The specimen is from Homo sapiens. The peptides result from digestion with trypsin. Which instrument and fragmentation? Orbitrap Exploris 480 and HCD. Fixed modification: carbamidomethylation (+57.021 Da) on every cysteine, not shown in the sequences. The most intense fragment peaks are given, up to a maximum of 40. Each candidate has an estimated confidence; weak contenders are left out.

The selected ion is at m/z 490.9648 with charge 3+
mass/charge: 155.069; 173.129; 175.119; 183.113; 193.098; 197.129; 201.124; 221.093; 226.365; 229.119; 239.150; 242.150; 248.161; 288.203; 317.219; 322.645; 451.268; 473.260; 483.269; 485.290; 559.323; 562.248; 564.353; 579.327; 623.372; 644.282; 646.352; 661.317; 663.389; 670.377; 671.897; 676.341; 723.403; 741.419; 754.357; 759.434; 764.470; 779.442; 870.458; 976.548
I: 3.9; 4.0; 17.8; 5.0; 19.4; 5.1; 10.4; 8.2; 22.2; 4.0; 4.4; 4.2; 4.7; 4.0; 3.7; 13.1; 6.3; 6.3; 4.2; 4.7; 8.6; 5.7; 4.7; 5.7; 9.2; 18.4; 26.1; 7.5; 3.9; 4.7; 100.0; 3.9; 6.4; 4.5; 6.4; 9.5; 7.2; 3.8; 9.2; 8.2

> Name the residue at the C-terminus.
Arginine (R)

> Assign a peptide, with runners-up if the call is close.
{"KPLRPDSLIIYR": "99%"}

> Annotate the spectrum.
y1 (175.119); y3 (451.268); precursor-NH3^3+ (485.290); y4 (564.353); PLRPD internal (579.327); y10^2+ (623.372); y11-NH3^2+ (663.389); y11^2+ (671.897); y6 (764.470); y8 (976.548)